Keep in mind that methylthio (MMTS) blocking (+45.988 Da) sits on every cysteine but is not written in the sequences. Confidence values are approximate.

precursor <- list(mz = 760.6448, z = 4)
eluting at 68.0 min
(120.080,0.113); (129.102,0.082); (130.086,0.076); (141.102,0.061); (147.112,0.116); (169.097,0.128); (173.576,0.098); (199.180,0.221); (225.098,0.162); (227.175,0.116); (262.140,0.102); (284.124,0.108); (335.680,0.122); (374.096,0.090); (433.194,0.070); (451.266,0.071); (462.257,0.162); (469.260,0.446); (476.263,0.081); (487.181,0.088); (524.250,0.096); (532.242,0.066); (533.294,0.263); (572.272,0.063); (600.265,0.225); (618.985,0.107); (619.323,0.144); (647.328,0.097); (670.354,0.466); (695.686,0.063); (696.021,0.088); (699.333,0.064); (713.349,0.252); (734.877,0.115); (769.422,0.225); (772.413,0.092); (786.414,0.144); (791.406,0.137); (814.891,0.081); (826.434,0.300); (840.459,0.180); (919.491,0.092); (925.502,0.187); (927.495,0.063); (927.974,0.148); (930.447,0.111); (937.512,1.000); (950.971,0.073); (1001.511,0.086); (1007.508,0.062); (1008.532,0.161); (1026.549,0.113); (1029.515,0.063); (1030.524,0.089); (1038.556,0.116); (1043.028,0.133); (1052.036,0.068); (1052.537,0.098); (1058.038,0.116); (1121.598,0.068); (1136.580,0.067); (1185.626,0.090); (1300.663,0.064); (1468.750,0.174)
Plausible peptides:
1. LLSHCLLVTLASHHPADFTPAVHASLDK (secure)
Mods: only the fixed ones
Formula: C136H215N37O38S2
Mass error: +1.0 ppm
Share of listed intensity explained: 85%
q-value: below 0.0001
Peak assignments:
ion	m/z
F immonium	120.08
y1-18	129.10
y1-17	130.09
internal-PA-28	141.10
y1	147.11
internal-PA	169.10
a2	199.18
internal-SH	225.10
b2	227.18
y2	262.14
internal-PAD	284.12
y6^2	335.68
internal-SHC	374.10
internal-ASHH	433.19
b4	451.27
y4	462.26
y9^2	469.26
internal-PAVHA	476.26
internal-LSHC	487.18
internal-PADFT	532.24
y5	533.29
a5	572.27
b5	600.27
b17^3	618.99
b17^3 isotope	619.32
y6	670.35
b6	713.35
y14^2	734.88
y7	769.42
b14^2	786.41
b7	826.43
y8	840.46
b8	925.50
b17^2	927.97
y9	937.51
y18^2	950.97
b18^2	1001.51
y19^2	1007.51
b9-18	1008.53
b9	1026.55
y10	1038.56
b19-18^2	1043.03
b19^2	1052.04
b19^2 isotope	1052.54
y20^2	1058.04
y11	1185.63
y12	1300.66
y14	1468.75

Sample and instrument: Organism of origin: Mus musculus. Experimental condition: material: lacrimal gland; strain: NOR/LtJ (NOD-derived); health: Sjögren's disease model (dry eye); time: 38 weeks of age; extract: urea lysate, S-Trap tryptic digest. The digestion used trypsin. Fragmentation was carried out by HCD, with Orbitrap Fusion ETD as the instrument.